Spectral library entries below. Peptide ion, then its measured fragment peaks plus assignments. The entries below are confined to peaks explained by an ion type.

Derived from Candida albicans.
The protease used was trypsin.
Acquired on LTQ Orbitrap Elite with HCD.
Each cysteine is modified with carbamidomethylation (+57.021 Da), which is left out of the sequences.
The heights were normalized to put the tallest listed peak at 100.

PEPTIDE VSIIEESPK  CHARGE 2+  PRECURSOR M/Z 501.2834
702.370=100 "y6"
129.103=87 "y1-H2O"
244.167=86 "y2"
147.114=65 "y1"
902.488=64 "y8"
589.286=59 "y5"
159.114=56 "a2"
187.109=54 "b2"
815.456=49 "y7"
331.199=47 "y3"
130.087=33 "y1-NH3"
282.182=30 "b3-H2O"
102.056=28 "imm(E)"
460.243=25 "y4"
226.156=17 "y2-H2O"
571.276=13 "y5-H2O"
169.098=12 "b2-H2O"
442.235=10 "y4-H2O"
372.181=8 "int IEE"
884.481=8 "y8-H2O"
459.209=7 "int IEES"
443.251=6 "int SIIE"
How sure: 99%

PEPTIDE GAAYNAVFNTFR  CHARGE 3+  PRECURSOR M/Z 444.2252
120.082=100 "imm(F)"
684.350=44 "y5"
136.076=38 "imm(Y)"
537.281=22 "y4"
101.072=20 "a2"
175.120=17 "y1"
129.067=15 "b2"
207.114=12 "int AY-CO"
349.153=11 "int AYN"
423.238=10 "y3"
520.256=9 "y4-NH3"
158.093=9 "y1-NH3"
200.104=8 "b3"
667.325=8 "y5-NH3"
278.115=7 "int YN"
322.188=7 "y2"
305.162=6 "y2-NH3"
235.109=6 "int AY"
783.417=6 "y6"
186.088=6 "int NA"
548.249=5 "b6"
531.221=5 "b6-NH3"
363.167=5 "b4"
262.119=5 "int FN"
221.130=4 "int TF-CO"
854.456=3 "y7"
406.212=3 "y3-NH3"
460.184=3 "b5-NH3"
420.188=3 "int AAYN"
968.504=3 "y8"
666.340=3 "y5-H2O"
519.273=3 "y4-H2O"
477.209=3 "b5"
345.158=2 "b4-H2O"
112.088=2 "imm(R-NH3)"
285.158=2 "int NAV"
216.099=2 "int NT"
249.125=2 "int TF"
335.174=2 "a4"
How sure: 99%

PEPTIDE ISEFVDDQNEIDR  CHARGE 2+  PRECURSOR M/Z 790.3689
175.120=100 "y1"
1004.433=87 "y8"
102.056=66 "imm(E)"
1103.505=48 "y9"
120.082=43 "imm(F)"
312.157=38 "b3-H2O"
201.124=33 "b2"
183.114=32 "b2-H2O"
1250.571=32 "y10"
889.406=31 "y7"
364.153=28 "int SEF"
173.130=21 "a2"
158.093=19 "y1-NH3"
330.166=18 "b3"
646.318=17 "y5"
101.072=17 "imm(Q)"
403.235=15 "y3"
290.147=13 "y2"
112.088=12 "imm(R-NH3)"
449.245=10 "a4"
1466.642=10 "y12"
463.218=10 "int SEFV"
477.238=9 "b4"
How sure: 99%

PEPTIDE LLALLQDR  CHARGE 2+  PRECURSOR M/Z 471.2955
715.414=100 "y6"
199.182=89 "a2"
175.120=77 "y1"
227.177=43 "b2"
531.291=30 "y4"
644.377=27 "y5"
298.215=18 "b3"
828.499=18 "y7"
158.093=13 "y1-NH3"
418.209=13 "y3"
101.072=8 "imm(Q)"
290.147=6 "y2"
401.181=6 "y3-NH3"
112.088=6 "imm(R-NH3)"
How sure: 99%

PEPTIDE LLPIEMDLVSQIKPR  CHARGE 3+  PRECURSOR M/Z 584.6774
199.182=100 "a2"
728.446=95 "y6"
175.120=71 "y1"
272.174=54 "y2"
340.189=44 "int PIE"
827.516=43 "y7"
658.358=41 "y11(2+)"
400.269=38 "y3"
227.177=31 "b2"
513.354=31 "y4"
102.056=28 "imm(E)"
101.072=26 "imm(Q)"
509.289=26 "y13(3+)"
1055.628=25 "y9"
1315.711=24 "y11"
940.608=24 "y8"
1186.667=21 "y10"
641.420=19 "y5"
593.838=18 "y10(2+)"
715.408=15 "y12(2+) isotope"
528.319=14 "y9(2+)"
364.727=14 "y6(2+)"
763.430=13 "y13(2+)"
489.204=13 "int IEMD"
376.119=13 "int EMD"
649.354=13 "y11-H2O(2+)"
358.107=13 "int EMD-H2O"
158.093=12 "y1-NH3"
714.901=11 "y12(2+)"
How sure: 99%